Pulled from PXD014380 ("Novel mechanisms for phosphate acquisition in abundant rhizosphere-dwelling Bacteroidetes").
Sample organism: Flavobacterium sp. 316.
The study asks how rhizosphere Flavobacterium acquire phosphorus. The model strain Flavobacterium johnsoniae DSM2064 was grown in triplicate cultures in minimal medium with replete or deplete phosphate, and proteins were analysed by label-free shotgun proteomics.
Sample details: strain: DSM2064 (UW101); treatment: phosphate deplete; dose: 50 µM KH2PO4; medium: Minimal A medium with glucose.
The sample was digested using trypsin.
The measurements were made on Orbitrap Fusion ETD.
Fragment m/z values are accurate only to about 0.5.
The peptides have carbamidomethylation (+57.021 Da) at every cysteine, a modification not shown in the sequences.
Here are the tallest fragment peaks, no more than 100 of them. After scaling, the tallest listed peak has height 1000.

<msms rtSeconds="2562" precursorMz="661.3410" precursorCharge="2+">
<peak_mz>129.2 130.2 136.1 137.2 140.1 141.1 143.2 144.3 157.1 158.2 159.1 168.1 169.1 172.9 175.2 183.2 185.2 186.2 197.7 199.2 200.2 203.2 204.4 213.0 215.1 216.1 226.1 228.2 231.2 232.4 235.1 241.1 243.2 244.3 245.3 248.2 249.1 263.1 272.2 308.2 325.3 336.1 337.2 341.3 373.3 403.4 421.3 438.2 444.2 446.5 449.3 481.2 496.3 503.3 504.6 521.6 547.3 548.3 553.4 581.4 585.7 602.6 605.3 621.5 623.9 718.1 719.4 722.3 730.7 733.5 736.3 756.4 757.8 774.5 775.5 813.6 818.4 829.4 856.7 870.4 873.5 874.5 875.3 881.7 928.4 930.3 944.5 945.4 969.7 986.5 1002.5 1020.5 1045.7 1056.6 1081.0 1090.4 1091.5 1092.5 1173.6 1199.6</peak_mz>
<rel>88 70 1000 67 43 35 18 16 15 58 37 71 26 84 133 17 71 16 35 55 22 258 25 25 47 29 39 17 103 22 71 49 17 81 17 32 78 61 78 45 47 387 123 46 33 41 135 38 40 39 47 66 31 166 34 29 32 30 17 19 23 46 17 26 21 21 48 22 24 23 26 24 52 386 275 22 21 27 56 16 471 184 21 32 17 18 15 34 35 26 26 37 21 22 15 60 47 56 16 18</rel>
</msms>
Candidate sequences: {"GDYIVDGVGGLTR": 0.99}
PTMs: none
Chemical formula: C57H92N16O20
Calculated monoisotopic mass: 1320.6674 Da
Mass error: +0.1 ppm
Intensity explained: 46%
Backbone bonds with an ion: 6 of 12
Neutral mass: 1320.667 Da
Order taken from the database: G1-D2, D6-V8, G9-T12
Fragment matches: imm Y = 136.1; y9 = 873.5; b3 = 336.1; y8 = 774.5; y9 isotope = 874.5; y5 = 503.3; a4 = 421.3; y1 = 175.2; b2 = 172.9; y1-NH3 = 158.2; b4 = 449.3; b5 = 548.3; y10 = 986.5; y8-H2O = 756.4; y1-H2O = 157.1